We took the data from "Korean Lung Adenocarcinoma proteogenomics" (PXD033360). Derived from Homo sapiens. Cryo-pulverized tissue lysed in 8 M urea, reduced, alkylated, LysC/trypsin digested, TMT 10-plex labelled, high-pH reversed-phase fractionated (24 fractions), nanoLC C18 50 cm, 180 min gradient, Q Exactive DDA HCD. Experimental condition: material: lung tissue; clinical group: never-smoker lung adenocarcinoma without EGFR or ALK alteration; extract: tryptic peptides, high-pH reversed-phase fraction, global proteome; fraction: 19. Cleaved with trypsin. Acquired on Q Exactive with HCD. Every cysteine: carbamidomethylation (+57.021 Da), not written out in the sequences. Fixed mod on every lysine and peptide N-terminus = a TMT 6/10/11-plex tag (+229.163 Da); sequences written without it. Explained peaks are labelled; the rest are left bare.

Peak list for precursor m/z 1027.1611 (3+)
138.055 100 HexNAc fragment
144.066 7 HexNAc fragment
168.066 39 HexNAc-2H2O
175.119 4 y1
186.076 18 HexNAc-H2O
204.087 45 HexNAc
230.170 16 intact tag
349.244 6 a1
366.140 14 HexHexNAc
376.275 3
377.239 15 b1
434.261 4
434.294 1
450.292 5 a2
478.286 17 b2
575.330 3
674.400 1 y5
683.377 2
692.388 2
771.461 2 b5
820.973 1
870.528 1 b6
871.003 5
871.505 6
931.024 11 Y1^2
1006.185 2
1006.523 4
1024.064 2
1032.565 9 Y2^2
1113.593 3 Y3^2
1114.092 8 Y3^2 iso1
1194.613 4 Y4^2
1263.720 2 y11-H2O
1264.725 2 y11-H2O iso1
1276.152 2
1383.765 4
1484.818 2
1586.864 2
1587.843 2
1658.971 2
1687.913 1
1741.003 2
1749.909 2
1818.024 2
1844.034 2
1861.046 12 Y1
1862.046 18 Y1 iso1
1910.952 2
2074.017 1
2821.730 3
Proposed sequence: FTPPVVN(+1419.50)VTWLR at M+2 (prob. 90%)
Formula: C131[13C]4H214N21[15N]O58; Matched intensity: 85%; Cleavages seen: 6 of 11; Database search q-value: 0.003